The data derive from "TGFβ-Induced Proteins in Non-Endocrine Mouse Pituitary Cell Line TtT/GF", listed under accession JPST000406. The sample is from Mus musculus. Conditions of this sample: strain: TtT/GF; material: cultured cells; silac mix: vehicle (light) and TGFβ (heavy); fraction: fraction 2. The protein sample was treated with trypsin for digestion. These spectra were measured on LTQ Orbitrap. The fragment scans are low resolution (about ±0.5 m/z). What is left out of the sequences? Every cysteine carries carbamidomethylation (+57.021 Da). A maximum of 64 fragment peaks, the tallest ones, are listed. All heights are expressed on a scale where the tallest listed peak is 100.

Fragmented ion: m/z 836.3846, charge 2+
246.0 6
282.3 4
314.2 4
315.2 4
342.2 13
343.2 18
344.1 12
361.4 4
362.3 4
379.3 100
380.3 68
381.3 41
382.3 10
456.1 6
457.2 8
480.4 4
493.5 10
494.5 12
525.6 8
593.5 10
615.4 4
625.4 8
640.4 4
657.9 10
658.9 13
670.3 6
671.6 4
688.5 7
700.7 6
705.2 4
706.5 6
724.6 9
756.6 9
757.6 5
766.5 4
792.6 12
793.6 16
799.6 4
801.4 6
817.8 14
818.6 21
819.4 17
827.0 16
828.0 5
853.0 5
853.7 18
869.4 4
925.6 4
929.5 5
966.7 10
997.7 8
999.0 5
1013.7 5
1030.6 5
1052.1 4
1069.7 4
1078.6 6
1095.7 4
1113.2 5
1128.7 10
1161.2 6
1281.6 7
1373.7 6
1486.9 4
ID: MSGDWELEVNGTEAK(+6)
Reliability: 99%
Formula: C64[13C]6H108N18O27S; Monoisotopic mass: 1670.7553 Da; Mass error: -0.4 ppm; Intensity explained: 13%; Bond coverage: 5 of 14; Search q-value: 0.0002; Protein: Complement component 1 Q subcomponent-binding protein, mitochondrial (C1qbp, O35658); Position in protein: 102-116; Taxon: Mus musculus; Observed mass: 1670.755 Da; Residues whose order the peaks leave open: M1-W5, N10-K15
Marked peaks:
mz,ion
493.5,y5-H2O
494.5,y5-NH3
625.4,y6
688.5,b6-H2O
724.6,y7
801.4,b7-H2O
853.7,y8
966.7,y9
1078.6,y10-NH3
1095.7,y10